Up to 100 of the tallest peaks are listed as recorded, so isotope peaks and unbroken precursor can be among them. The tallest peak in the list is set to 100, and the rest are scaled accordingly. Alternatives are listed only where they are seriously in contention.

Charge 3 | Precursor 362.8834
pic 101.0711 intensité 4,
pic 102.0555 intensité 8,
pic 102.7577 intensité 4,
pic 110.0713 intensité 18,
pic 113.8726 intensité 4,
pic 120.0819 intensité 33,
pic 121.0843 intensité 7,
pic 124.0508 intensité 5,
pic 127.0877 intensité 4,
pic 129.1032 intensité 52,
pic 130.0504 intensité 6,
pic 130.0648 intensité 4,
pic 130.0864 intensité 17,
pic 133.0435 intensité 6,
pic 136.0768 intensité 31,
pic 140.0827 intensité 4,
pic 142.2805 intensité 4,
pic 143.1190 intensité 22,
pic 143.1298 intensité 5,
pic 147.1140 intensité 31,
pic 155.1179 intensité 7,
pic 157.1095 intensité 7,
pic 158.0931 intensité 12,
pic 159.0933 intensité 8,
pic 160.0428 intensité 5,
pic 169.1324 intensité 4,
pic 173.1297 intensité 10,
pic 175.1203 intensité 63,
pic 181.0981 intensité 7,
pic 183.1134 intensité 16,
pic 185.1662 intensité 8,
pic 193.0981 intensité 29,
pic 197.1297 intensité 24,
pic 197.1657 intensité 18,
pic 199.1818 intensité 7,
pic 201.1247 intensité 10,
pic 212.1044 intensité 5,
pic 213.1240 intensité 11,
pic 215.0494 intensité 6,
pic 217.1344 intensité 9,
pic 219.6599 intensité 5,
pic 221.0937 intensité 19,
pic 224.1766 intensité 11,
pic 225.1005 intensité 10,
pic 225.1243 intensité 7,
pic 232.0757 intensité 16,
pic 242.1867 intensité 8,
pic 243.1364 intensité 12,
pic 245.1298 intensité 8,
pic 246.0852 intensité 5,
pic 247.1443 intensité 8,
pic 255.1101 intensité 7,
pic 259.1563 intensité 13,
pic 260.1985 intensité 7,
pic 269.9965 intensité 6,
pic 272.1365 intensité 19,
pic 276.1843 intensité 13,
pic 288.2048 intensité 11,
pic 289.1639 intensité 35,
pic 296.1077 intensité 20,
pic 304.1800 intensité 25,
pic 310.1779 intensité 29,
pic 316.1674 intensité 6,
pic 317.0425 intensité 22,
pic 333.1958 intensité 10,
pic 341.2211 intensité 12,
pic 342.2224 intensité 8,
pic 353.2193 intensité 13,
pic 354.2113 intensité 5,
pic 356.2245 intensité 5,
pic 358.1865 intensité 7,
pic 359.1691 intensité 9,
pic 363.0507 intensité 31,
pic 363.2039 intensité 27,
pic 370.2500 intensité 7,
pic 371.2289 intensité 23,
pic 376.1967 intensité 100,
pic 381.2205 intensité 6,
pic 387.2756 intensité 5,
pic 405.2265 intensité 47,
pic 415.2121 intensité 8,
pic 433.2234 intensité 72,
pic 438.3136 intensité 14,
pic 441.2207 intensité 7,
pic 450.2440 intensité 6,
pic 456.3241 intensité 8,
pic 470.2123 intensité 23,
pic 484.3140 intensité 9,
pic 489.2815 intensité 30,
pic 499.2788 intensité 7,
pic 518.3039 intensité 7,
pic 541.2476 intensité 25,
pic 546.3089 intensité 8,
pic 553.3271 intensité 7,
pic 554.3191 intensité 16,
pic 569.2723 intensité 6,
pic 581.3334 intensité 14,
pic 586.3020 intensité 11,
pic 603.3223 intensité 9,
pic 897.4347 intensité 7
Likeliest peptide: KIEINLSNR (prob. 99%)
Modified residues: none; Chemical formula: C46H83N15O15; Theoretical neutral mass: 1085.6193 Da; Explained intensity: 28%; Bonds covered: 7 of 8; Stretches of unproven order: K1-I2
Peak annotations:
- imm(E), 102.0555
- y1-18, 157.1095
- y1-17, 158.0931
- y1, 175.1203
- b2-18, 224.1766
- b2, 242.1867
- y2-17, 272.1365
- y2, 289.1639
- int INL, 341.2211
- b3-18, 353.2193
- b6^2+, 356.2245
- y3-18, 358.1865
- y3-17, 359.1691
- b3, 371.2289
- y3, 376.1967
- b4, 484.3140
- y4, 489.2815
- b5-17, 581.3334
- y5-17, 586.3020
- y5, 603.3223

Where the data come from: The digestion used trypsin. MS/MS on Orbitrap Fusion Lumos, fragmentation by HCD.